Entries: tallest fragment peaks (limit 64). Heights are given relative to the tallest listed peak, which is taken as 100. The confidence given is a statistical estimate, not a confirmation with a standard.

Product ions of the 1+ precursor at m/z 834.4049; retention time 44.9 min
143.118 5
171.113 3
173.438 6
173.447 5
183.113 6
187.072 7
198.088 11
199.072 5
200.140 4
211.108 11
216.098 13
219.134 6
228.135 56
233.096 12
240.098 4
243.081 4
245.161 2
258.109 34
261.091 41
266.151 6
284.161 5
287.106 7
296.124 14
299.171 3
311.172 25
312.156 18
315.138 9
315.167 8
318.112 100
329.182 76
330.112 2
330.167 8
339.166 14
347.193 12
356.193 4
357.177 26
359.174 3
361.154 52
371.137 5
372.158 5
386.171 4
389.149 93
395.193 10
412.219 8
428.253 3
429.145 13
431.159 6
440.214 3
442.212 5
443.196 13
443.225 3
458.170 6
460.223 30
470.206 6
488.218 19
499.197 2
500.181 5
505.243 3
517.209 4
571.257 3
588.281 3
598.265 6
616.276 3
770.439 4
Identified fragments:
ion	m/z
y2	219.134
y3	347.193
b2	261.091
b3	318.112
b4	389.149
b5	488.218
b6	616.276
y3-18	329.182
y4-18	428.253
b4-18	371.137
b5-18	470.206
b6-18	598.265
a2	233.096
a4	361.154
a5	460.223
a6	588.281
internal-GAV	228.135
internal-EGA-18	240.098
internal-EGA	258.109
internal-AVQ	299.171
internal-VQS	315.167
internal-GAVQ	356.193
internal-EGAV	357.177
Sequence: MEGAVQSI
Probability correct: 0.95
Other candidates: none in contention
Mods: none
Molecular formula: C34H59N9O13S
Intensity explained: 68%
Bonds covered: 5 of 7
Protein: Caveolae-associated protein 1 (CAVIN1, Q6NZI2)
Residues: 82-89

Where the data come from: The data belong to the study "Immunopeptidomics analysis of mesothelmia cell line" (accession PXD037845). Taxonomy: Homo sapiens. Was there a digestion step? No, the peptides were measured without protease treatment. Instrument = Orbitrap Fusion.